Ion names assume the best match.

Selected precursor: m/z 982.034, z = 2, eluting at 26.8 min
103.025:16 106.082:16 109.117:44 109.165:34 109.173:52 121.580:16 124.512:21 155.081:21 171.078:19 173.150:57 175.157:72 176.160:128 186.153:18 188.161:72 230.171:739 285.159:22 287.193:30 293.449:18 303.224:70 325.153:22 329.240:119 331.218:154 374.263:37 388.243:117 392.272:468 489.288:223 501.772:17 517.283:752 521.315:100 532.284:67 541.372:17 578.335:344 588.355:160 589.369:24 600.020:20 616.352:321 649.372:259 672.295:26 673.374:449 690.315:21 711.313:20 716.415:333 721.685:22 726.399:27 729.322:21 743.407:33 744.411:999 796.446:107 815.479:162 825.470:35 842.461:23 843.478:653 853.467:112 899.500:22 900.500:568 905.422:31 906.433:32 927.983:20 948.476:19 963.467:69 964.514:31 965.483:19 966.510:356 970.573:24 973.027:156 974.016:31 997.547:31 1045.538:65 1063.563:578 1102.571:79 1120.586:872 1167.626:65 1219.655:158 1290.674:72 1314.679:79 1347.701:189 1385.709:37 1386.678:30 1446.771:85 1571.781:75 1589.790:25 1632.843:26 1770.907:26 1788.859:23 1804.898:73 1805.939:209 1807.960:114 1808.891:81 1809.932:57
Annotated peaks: none made
Top candidate: no confident match

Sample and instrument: The biological source of the sample is Homo sapiens. Sample details: run type: fraction series; material: synovial tissue; mixed groups: rheumatoid arthritis pools and osteoarthritis pools; extract: high pH reversed-phase peptide fraction. The peptides come from proteins digested with trypsin. Instrument: Q Exactive (fragmentation by HCD).